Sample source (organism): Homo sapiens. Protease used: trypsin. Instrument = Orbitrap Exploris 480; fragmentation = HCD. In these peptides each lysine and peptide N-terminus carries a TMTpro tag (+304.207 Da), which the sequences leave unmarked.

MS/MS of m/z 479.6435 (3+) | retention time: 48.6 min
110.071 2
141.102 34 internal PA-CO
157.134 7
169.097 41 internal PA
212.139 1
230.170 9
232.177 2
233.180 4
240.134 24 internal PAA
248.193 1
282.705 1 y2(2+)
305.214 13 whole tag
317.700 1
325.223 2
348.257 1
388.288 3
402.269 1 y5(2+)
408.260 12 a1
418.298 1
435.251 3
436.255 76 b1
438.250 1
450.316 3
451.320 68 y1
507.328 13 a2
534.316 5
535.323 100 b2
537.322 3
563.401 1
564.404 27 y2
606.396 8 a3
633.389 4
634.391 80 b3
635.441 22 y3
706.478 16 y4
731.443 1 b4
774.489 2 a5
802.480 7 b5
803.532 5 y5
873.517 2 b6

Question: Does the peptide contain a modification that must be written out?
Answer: Modifications to report: none.

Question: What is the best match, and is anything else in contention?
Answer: MVVPAALK - confident

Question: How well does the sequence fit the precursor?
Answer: The calculated m/z equals 479.6433; accordingly, the error equals +0.3 ppm.

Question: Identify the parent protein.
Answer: Large ribosomal subunit protein uL13 (RPL13A, P40429), residues 118 to 125; it is shared, with other genes numbering 1.

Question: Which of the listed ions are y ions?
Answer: y1, y2, y3, y4 and y5.